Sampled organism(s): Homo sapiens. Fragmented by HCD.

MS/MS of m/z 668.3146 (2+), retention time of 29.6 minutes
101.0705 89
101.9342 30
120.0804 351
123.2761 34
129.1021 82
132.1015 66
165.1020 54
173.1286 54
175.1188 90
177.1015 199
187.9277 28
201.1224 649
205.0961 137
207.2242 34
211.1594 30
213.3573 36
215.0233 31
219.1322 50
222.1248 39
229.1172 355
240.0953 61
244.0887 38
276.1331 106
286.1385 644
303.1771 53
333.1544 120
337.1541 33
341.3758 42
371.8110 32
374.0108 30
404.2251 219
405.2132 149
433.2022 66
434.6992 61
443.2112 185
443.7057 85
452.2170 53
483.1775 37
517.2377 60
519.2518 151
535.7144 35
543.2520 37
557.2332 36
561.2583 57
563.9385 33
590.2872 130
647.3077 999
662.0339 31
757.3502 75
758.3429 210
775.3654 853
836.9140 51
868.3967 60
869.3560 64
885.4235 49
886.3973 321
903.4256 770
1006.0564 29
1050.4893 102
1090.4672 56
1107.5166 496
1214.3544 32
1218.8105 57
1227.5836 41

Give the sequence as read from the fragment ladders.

Precursor: m/z 668.3146; charge: 2+; neutral mass: 1334.615 Da.

y fragments, read from the C-terminus, starting with one water and one proton (19.018):
y1 175.1188: +156.1010 = R
y2 303.1771: +128.0583 = Q
y3 404.2251: +101.0480 = T
y4 519.2518: +115.0267 = D
y5 590.2872: +71.0354 = A
y6 647.3077: +57.0205 = G
y7 775.3654: +128.0577 = Q
y8 903.4256: +128.0602 = Q
y9 1050.4893: +147.0637 = F
y10 1107.5166: +57.0273 = G
Step from the last y ion to MH+: 228.11 = a mass that would fit D + L/I, or E + V, or M + P, or N + N

The b ladder begins at 1.007 (a proton) and is read from the N-terminus:
b2 229.1172: +228.1099 = a mass that would fit D + L/I, or E + V, or M + P
b3 286.1385: +57.0213 = G
b4 433.2022: +147.0637 = F
b5 561.2583: +128.0561 = Q

These singly charged ions give only part of the sequence: [gap 228.1099]GFQQGADTQR.

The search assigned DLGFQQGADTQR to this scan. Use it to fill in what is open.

DL accounts for the 228.1099 gap (calc. 228.111).
The whole peptide comes to 1334.621 Da, against 1334.615 measured.

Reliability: 99%
Peak labels: Q immonium (101.0705) | F immonium (120.0804) | y1 (175.1188) | internal GF-28 (177.1015) | a2 (201.1224) | internal GF (205.0961) | b2 (229.1172) | internal FQ (276.1331) | b3 (286.1385) | y2 (303.1771) | internal GFQ (333.1544) | y3 (404.2251) | a4 (405.2132) | b4 (433.2022) | y8-18^2 (443.2112) | y8-17^2 (443.7057) | y8^2 (452.2170) | y9-17^2 (517.2377) | y4 (519.2518) | b5-18 (543.2520) | b5 (561.2583) | y5 (590.2872) | y6 (647.3077) | y7-18 (757.3502) | y7-17 (758.3429) | y7 (775.3654) | y8-18 (885.4235) | y8-17 (886.3973) | y8 (903.4256) | y9 (1050.4893) | y10 (1107.5166)